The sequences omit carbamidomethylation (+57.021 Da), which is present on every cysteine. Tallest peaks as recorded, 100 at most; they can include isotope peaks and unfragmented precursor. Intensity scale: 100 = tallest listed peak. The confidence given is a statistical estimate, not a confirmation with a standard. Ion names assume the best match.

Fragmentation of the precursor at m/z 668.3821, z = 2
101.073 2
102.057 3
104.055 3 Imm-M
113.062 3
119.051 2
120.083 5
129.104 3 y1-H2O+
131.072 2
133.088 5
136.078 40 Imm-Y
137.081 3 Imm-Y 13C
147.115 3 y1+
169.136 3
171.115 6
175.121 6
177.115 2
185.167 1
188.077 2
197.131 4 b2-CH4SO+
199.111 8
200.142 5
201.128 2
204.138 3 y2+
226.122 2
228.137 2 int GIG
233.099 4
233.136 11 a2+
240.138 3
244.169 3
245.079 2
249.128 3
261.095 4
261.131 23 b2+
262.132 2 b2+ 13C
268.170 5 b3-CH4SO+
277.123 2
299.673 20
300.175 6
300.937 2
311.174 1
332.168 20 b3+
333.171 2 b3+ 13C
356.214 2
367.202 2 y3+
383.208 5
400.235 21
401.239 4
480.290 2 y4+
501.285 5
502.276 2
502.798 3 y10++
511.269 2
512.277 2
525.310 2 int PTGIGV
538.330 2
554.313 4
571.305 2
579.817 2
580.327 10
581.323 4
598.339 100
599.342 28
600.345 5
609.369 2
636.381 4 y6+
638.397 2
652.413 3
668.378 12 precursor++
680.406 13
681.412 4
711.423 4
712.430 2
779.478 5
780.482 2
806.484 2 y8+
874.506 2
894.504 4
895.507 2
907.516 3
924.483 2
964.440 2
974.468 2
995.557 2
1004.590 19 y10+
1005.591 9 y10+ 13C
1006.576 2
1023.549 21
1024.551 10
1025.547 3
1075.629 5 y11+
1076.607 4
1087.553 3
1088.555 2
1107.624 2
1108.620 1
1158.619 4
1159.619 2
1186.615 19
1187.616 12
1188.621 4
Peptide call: M(ox)LAPTGIGVLYGK [confident, 99%]
Calculated mass: 1334.7268 Da | Explained intensity: 29% | Observed mass: 1334.750 Da | Residues the ladder does not order: M1-L2, P4-T5, G6-I7, G8-V9

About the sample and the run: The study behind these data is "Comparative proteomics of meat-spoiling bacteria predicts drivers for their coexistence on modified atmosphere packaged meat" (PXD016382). The sample: material: bacterial cells; medium: meat simulation medium; time: exponential growth phase. Proteins were subjected to digestion with trypsin. MS2 spectra: HCD, acquired on Q Exactive HF-X.